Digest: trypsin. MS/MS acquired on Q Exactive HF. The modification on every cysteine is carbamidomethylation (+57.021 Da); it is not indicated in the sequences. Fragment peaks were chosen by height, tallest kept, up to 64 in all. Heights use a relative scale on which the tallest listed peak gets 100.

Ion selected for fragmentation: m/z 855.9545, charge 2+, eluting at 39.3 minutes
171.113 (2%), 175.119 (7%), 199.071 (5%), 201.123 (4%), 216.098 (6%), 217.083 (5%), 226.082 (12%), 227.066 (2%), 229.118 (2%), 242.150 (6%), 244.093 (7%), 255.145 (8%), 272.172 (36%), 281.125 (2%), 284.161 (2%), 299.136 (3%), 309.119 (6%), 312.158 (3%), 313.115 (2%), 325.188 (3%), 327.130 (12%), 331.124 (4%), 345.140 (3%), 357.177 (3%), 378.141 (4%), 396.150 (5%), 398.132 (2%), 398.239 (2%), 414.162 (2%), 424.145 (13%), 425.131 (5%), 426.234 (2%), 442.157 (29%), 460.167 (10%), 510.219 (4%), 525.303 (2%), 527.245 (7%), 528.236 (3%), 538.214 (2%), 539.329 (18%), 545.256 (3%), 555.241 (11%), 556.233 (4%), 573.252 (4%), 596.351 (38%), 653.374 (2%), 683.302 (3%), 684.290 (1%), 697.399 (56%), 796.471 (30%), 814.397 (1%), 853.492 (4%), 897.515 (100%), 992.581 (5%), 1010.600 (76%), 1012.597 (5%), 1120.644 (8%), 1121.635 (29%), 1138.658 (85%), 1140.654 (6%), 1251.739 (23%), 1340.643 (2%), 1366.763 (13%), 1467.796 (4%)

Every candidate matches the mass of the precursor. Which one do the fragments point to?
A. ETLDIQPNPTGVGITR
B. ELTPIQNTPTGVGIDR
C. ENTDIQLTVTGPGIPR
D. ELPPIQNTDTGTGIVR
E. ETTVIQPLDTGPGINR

ENTDIQLTVTGPGIPR, labeled C.

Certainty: confident
Matched peaks: internal-GI at 171.11; y(1) at 175.12; internal-TD-H2O at 199.07; internal-TV at 201.12; a(2) at 216.10; internal-TD at 217.08; b(2)-H2O at 226.08; b(2)-NH3 at 227.07; internal-DI at 229.12; internal-IQ at 242.15; b(2) at 244.09; y(2)-NH3 at 255.15; y(2) at 272.17; internal-NTD-H2O at 313.12; internal-GPGI at 325.19; b(3)-H2O at 327.13; internal-NTD at 331.12; b(3) at 345.14; internal-DIQ at 357.18; b(4)-H2O at 442.16; b(4) at 460.17; y(5) at 539.33; a(5) at 545.26; b(5)-H2O at 555.24; b(5) at 573.25; y(6) at 596.35; b(6)-H2O at 683.30; b(6)-NH3 at 684.29; y(7) at 697.40; y(8) at 796.47; b(7) at 814.40; y(9) at 897.52; y(10)-H2O at 992.58; y(10) at 1010.60; y(11)-H2O at 1120.64; y(11)-NH3 at 1121.64; y(11) at 1138.66; y(12) at 1251.74; y(13) at 1366.76